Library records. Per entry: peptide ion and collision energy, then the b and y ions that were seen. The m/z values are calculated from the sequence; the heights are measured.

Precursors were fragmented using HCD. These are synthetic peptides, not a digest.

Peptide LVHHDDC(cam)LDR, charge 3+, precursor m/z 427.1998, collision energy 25
175.1190 13 y1
213.1598 10 b2
244.1424 2 b4 2+
282.1339 4 y4 2+
290.1459 10 y2
301.6559 9 b5 2+
350.2187 4 b3
359.1694 11 b6 2+
397.1609 2 y6 2+
403.2299 12 y3
439.1847 5 b7 2+
465.6903 34 y7 2+
487.2776 3 b4
534.2198 100 y8 2+
553.2402 2 b9 2+
563.2606 16 y4
583.7540 33 y9 2+
678.2875 16 y5
717.3315 2 b6
793.3145 17 y6
877.3621 1 b7
930.3734 14 y7

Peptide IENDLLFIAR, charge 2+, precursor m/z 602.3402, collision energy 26
175.1190 12 y1
243.1339 46 b2
246.1561 16 y2
359.2401 17 y3
472.2038 15 b4
506.3085 46 y4
585.2878 8 b5
619.3926 52 y5
732.4767 12 y6
845.4404 5 b7
847.5036 21 y7
961.5466 100 y8
1090.5891 29 y9

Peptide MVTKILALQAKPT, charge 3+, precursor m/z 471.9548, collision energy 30
120.0655 18 y1
217.1183 100 y2
231.1162 24 b2
272.6581 5 y5 2+
329.2001 12 y6 2+
345.2133 18 y3
416.2504 37 y4
460.2588 5 b4
541.8502 5 y10 2+
544.3090 36 y5
573.3429 15 b5
592.3741 15 y11 2+
641.9083 9 y12 2+
657.3930 15 y6
686.4269 11 b6
728.4301 16 y7
757.4641 41 b7
841.5142 16 y8
870.5481 5 b8
954.5983 16 y9

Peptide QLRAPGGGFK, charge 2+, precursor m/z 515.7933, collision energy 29
147.1128 100 y1
242.1499 3 b2
281.6528 3 y6 2+
294.1812 14 y2
351.2027 5 y3
369.2063 8 b8 2+
398.2510 5 b3
408.2242 5 y4
442.7405 8 b9 2+
465.2456 5 y5
469.2881 5 b4
562.2984 24 y6
633.3355 16 y7
680.3839 16 b7
737.4053 78 b8
789.4366 14 y8
884.4737 84 b9

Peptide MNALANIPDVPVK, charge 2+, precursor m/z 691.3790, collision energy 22
147.1128 5 y1
246.0907 22 b2
317.1278 53 b3
343.2340 41 y3
430.2119 23 b4
442.3024 12 y4
501.2490 16 b5
568.8373 6 y11 2+
615.2919 8 b6
625.8588 2 y12 2+
654.3821 100 y6
728.3760 28 b7
767.4662 20 y7
881.5091 52 y8
940.4557 1 b9
952.5462 79 y9
1039.5240 16 b10
1065.6302 28 y10
1136.6674 19 y11
1250.7103 4 y12

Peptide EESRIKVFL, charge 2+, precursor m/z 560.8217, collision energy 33
132.1019 12 y1
259.0925 6 b2
279.1703 100 y2
372.2060 2 b6 2+
378.2387 3 y3
421.7402 39 b7 2+
431.7791 15 y7 2+
495.2744 38 b8 2+
496.3004 7 y8 2+
502.2256 15 b4
506.3337 4 y4
615.3097 10 b5
743.4046 90 b6
842.4730 84 b7
862.5509 14 y7
989.5414 9 b8
991.5935 3 y8

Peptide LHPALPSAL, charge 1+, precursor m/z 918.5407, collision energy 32
203.1390 2 y2
251.1503 100 b2
290.1711 5 y3
348.2030 6 b3
387.2238 96 y4
419.2401 53 b4
500.3079 17 y5
532.3242 53 b5
629.3770 3 b6
668.3978 50 y7
787.4461 9 b8
805.4567 11 y8

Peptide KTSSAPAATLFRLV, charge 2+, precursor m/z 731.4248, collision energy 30
230.1499 12 b2
317.1819 4 b3
404.2140 4 b4
475.2511 33 b5
494.3029 6 y9 2+
572.3038 2 b6
643.3409 4 b7
672.8853 6 b13 2+
748.4716 6 y6
819.5087 5 y7
890.5458 5 y8
987.5986 100 y9
1058.6357 12 y10
1145.6677 9 y11
1232.6997 30 y12
1333.7474 21 y13

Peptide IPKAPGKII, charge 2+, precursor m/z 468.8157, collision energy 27
132.1019 7 y1
211.1441 8 b2
245.1860 13 y2
339.2391 5 b3
346.7263 37 b7 2+
363.7473 13 y7 2+
403.2683 31 b8 2+
410.2762 14 b4
412.2737 100 y8 2+
527.3552 23 y5
598.3923 20 y6
692.4454 22 b7
726.4872 17 y7
805.5294 3 b8
823.5400 23 y8

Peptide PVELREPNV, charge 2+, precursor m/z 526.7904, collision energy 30
118.0863 8 y1
197.1284 35 b2
326.1711 14 b3
329.1819 9 y3
614.3256 12 y5
724.3988 8 b6
727.4097 25 y6
856.4523 100 y7
955.5208 28 y8

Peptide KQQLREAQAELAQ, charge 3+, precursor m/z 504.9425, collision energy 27
147.0764 82 y1
218.1135 24 y2
331.1976 2 y3
491.7751 7 b8 2+
527.2936 16 b9 2+
591.8149 95 b10 2+
648.3569 100 b11 2+
683.8755 95 b12 2+
854.4843 1 b7
982.5428 2 b8
1053.5800 1 b9
1182.6226 2 b10

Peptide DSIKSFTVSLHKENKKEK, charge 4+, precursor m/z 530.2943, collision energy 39
147.1128 55 y1
203.0663 23 b2
216.1343 10 y5 3+
259.1485 5 y6 3+
276.1554 34 y2
316.1503 6 b3
323.6978 5 y5 2+
404.2504 31 y3
414.2385 7 y10 3+
444.2453 9 b4
452.2665 15 y7 2+
520.7960 100 y8 2+
531.2773 27 b5
532.3453 7 y4
577.3380 24 y9 2+
601.6756 6 y15 3+
608.3220 6 b11 2+
620.8541 82 y10 2+
646.3882 16 y5
670.3882 42 y11 2+
678.3457 18 b6
720.9121 13 y12 2+
775.4308 43 y6
779.3934 18 b7
837.9623 25 y14 2+
903.5258 54 y7
1040.5847 21 y8